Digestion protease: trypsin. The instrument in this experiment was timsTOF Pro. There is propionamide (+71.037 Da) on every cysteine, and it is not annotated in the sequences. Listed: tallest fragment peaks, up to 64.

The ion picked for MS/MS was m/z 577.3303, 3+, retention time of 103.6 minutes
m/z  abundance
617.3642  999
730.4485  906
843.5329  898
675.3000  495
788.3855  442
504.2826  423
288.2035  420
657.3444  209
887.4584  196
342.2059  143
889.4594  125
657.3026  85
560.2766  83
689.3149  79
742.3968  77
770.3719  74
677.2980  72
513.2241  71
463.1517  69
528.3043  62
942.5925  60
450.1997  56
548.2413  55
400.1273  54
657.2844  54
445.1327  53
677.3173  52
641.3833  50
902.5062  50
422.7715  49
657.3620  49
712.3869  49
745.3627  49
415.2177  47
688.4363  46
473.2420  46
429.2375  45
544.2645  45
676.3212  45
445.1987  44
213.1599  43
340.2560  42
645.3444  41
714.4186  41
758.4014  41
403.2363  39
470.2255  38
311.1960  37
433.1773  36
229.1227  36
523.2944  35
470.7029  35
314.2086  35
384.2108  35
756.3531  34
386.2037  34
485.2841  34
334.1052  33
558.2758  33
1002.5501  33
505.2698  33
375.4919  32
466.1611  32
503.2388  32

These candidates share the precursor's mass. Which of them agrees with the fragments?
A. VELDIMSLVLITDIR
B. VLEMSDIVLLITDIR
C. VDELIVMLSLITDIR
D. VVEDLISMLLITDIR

VLEMSDIVLLITDIR (B). Matched b and y ions by option: 9 for A, 14 for B, 5 for C and 7 for D.

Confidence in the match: 99%
Annotation: 213.1599 [b2], 288.2035 [y2], 314.2086 [a3], 334.1052 [internal MSD], 342.2059 [b3], 386.2037 [y3-NH3], 403.2363 [y3], 415.2177 [internal SDIV], 463.1517 [internal EMSD], 473.2420 [b4], 504.2826 [y4], 560.2766 [b5], 617.3642 [y5], 657.2844 [b6-H2O], 675.3000 [b6], 730.4485 [y6], 770.3719 [b7-H2O], 788.3855 [b7], 843.5329 [y7], 887.4584 [b8], 942.5925 [y8]